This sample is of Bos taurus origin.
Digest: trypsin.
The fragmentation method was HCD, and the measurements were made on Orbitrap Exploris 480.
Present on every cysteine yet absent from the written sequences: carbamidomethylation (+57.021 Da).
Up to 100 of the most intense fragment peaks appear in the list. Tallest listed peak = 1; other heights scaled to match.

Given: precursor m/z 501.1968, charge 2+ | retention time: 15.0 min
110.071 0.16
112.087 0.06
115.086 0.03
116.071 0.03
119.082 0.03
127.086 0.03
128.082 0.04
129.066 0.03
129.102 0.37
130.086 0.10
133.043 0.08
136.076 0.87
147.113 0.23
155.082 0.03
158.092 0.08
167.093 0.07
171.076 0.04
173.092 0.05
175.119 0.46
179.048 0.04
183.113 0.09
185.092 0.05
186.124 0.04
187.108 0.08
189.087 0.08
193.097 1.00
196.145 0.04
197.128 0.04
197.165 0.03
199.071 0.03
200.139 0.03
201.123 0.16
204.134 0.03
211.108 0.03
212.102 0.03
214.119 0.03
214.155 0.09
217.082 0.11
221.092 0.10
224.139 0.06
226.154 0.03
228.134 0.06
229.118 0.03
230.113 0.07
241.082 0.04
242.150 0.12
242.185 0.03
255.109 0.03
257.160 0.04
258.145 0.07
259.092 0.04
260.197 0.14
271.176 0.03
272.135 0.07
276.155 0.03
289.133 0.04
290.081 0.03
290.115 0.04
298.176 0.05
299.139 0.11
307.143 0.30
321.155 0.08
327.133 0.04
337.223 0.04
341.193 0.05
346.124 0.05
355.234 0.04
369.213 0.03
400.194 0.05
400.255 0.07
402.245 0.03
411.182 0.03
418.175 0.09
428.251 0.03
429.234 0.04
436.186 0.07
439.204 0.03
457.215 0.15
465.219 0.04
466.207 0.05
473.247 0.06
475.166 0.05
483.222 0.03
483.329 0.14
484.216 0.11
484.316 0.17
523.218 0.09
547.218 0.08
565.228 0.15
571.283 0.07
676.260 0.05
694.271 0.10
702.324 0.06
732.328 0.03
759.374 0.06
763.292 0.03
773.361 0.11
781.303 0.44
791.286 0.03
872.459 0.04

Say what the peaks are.
| m/z | ion |
|---|---|
| 129.102 | y1-H2O |
| 130.086 | y1-NH3 |
| 133.043 | immonium C(cam) |
| 136.076 | immonium Y |
| 147.113 | y1 |
| 193.097 | a2 |
| 221.092 | b2 |
| 289.133 | y2-H2O |
| 290.115 | b3-H2O |
| 307.143 | y2 |
| 346.124 | int SEE |
| 418.175 | y3-H2O |
| 436.186 | y3 |
| 475.166 | int SEEE |
| 547.218 | y4-H2O |
| 565.228 | y4 |
| 676.260 | y5-H2O |
| 694.271 | y5 |
| 763.292 | y6-H2O |
| 781.303 | y6 |

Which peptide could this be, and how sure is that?
GYSEEECK (0.99)

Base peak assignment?
It is a2 at m/z 193.097: the first 2 residues (GY), charge 1+, minus CO.